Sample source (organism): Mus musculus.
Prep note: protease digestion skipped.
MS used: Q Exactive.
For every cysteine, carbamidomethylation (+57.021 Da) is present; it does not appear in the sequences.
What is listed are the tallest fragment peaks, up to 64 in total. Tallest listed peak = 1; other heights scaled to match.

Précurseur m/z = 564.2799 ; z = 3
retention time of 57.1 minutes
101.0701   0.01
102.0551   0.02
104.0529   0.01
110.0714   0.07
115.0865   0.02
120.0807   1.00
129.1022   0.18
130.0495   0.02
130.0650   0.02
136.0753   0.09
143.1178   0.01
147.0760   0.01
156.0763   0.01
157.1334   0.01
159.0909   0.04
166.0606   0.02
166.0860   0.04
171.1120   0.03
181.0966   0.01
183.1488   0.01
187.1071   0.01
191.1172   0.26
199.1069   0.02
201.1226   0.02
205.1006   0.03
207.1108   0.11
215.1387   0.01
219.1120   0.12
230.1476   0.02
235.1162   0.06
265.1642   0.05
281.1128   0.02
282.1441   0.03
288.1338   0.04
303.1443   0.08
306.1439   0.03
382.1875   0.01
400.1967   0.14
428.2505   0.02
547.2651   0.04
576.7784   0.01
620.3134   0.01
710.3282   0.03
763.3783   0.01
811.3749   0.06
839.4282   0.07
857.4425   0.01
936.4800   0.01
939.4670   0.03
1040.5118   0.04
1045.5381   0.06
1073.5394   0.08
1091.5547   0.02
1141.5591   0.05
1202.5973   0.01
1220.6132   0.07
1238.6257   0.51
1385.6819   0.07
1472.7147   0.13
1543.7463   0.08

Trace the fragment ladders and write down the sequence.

Since the precursor at m/z 564.2799 has charge 3+, its neutral mass is 1689.818 Da.

With water plus a proton (19.018) as the starting point, the y ladder from the C-terminus reads:
y1 166.0860: +147.0682 = F
y2 303.1443: +137.0583 = H
y3 400.1967: +97.0524 = P
y4 547.2651: +147.0684 = F
y5 710.3282: +163.0631 = Y
y6 811.3749: +101.0467 = T
y7 939.4670: +128.0921 = K
y8 1040.5118: +101.0448 = T
y9 1141.5591: +101.0473 = T
y10 1238.6257: +97.0666 = P
y11 1385.6819: +147.0562 = F
y12 1472.7147: +87.0328 = S
y13 1543.7463: +71.0316 = A
Difference between MH+ and the last y ion: 147.08 = F

b ladder (N-terminus first), start = proton (1.007):
b2 219.1120: +218.1047 = a mass that would fit A + F
b3 306.1439: +87.0319 = S

Peptide: FASFPTTKTYFPHF | calculated mass: 1689.819 Da.

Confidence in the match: high, 99%
Assigned peaks:
166.0860	y1
303.1443	y2
400.1967	y3
547.2651	y4
710.3282	y5
811.3749	y6
939.4670	y7
1040.5118	y8
1141.5591	y9
1238.6257	y10
1385.6819	y11
1472.7147	y12
1543.7463	y13
219.1120	b2
306.1439	b3
763.3783	b13++
382.1875	y3-H2O
1220.6132	y10-H2O
288.1338	b3-H2O
191.1172	a2
171.1120	internal-PT-CO
181.0966	internal-PT-H2O
199.1069	internal-PT
230.1476	internal-TK
235.1162	internal-PH
428.2505	internal-PTTK
110.0714	imm(H)
120.0807	imm(F)
136.0753	imm(Y)